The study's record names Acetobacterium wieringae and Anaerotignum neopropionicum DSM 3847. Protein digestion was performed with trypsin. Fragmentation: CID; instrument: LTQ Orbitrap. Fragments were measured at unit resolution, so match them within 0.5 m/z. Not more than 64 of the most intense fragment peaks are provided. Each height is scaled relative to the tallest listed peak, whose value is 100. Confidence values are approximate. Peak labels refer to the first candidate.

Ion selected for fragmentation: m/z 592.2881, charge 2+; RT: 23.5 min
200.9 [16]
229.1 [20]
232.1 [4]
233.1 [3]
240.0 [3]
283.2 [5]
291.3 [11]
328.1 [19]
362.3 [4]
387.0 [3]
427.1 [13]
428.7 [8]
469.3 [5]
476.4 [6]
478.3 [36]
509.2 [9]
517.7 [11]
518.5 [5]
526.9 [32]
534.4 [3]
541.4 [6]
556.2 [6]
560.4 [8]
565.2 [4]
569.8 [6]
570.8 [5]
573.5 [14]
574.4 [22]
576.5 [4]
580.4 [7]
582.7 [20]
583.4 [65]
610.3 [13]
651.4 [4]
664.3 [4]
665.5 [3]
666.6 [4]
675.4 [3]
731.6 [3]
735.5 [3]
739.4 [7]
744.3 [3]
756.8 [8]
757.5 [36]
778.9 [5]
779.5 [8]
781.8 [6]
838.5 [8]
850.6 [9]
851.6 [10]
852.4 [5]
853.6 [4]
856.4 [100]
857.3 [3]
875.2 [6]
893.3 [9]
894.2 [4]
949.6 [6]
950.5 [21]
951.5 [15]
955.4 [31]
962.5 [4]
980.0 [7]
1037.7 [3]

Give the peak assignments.
* 291.3 = y3
* 509.2 = y5
* 610.3 = y6
* 757.5 = y7
* 856.4 = y8
* 428.7 = y8++
* 955.4 = y9
* 478.3 = y9++
* 229.1 = b2
* 328.1 = b3
* 427.1 = b4
* 574.4 = b5
* 675.4 = b6
* 893.3 = b8
* 739.4 = y7-H2O
* 556.2 = b5-H2O
* 744.3 = b7-H2O
* 962.5 = b9-H2O
* 200.9 = a2
* 583.4 = precursor-H2O++
* 857.3 = y8 isotope
* 894.2 = b8 isotope

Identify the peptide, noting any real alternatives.
DLVVM(+15.99)TSMSGK
Estimated confidence: 99%
Other candidates: -

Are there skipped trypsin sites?
Zero missed sites.

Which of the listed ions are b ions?
b2, b3, b4, b5, b6 and b8.